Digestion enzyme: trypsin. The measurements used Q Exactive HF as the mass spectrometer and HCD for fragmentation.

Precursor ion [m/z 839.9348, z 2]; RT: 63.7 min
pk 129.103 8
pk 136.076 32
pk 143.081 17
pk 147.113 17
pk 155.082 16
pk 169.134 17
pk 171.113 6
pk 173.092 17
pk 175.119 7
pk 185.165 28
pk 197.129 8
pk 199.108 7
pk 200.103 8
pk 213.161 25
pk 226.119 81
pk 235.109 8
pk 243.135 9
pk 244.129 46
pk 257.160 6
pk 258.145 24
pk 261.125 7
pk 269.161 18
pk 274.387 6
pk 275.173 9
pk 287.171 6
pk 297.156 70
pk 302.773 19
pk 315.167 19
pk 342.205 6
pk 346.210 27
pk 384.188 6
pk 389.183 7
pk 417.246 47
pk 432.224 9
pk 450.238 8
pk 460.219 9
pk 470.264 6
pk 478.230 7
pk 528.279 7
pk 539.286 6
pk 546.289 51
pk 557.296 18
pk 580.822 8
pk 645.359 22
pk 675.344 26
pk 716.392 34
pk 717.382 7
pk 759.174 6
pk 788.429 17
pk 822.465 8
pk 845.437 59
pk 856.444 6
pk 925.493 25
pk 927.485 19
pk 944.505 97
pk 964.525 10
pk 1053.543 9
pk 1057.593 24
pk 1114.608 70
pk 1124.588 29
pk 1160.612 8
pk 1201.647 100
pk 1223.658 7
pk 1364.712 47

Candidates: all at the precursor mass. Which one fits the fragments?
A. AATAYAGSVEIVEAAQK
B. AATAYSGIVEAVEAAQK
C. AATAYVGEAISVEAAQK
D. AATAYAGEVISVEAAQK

B, sequence AATAYSGIVEAVEAAQK.

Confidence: almost certain
Explained peaks: 129.103 = y1-H2O+, 136.076 = immonium Y, 143.081 = b2+, 147.113 = y1+, 155.082 = internal-AT-H2O, 171.113 = internal-GI, 173.092 = internal-AT, 185.165 = internal-IV-CO, 200.103 = internal-AQ, 213.161 = internal-IV, 226.119 = b3-H2O+, 235.109 = internal-AY, 244.129 = b3+, 257.160 = y2-H2O+, 258.145 = y2-NH3+, 275.173 = y2+, 287.171 = a4+, 297.156 = b4-H2O+, 315.167 = b4+, 342.205 = internal-IVE, 346.210 = y3+, 417.246 = y4+, 450.238 = a5+, 460.219 = b5-H2O+, 478.230 = b5+, 528.279 = y5-H2O+, 546.289 = y5+, 645.359 = y6+, 716.392 = y7+, 845.437 = y8+, 927.485 = y9-NH3+, 944.505 = y9+, 1057.593 = y10+, 1114.608 = y11+, 1201.647 = y12+, 1364.712 = y13+